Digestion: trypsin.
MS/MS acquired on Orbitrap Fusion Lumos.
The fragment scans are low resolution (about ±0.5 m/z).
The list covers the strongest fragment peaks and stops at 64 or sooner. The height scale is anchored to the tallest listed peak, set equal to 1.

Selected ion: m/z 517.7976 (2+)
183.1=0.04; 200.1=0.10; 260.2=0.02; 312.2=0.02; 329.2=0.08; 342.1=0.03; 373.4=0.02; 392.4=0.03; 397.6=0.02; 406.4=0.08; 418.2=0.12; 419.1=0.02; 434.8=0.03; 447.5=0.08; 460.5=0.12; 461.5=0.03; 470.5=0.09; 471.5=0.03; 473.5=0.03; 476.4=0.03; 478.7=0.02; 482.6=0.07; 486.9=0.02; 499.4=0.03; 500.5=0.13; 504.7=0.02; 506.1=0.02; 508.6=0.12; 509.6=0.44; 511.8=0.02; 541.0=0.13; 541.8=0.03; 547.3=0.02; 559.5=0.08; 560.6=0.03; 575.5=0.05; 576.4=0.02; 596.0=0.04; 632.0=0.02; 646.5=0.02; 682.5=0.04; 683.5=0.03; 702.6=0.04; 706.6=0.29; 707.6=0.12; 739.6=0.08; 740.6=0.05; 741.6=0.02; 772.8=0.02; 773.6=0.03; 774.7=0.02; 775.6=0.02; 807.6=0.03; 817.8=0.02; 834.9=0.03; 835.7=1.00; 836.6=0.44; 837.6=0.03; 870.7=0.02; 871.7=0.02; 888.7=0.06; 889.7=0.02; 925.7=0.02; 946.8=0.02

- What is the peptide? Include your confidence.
  AQEFVSLLK
Confidence: almost certain

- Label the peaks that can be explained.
  835.7 y7; 836.6 y7 iso1; 706.6 y6; 707.6 y6 iso1; 460.5 y4; 200.1 b2; 559.5 y5; 329.2 b3; 888.7 b8; 575.5 b5; 476.4 b4; 461.5 y4 iso1; 560.6 y5 iso1; 889.7 b8 iso1; 946.8 y8-NH3; 373.4 y3; 576.4 b5 iso1; 312.2 b3-NH3

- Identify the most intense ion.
  The m/z 835.7 peak is y7, meaning the last 7 residues (EFVSLLK), charge 1+.

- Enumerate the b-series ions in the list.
  b2, b3, b4, b5 and b8.

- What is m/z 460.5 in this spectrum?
  Peak m/z 460.5 -> y4: the last 4 residues (SLLK), charge 1+.

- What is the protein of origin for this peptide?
  Photosystem I reaction center subunit V, chloroplastic (SELMODRAFT_17831, D8R141), residues 69 to 77.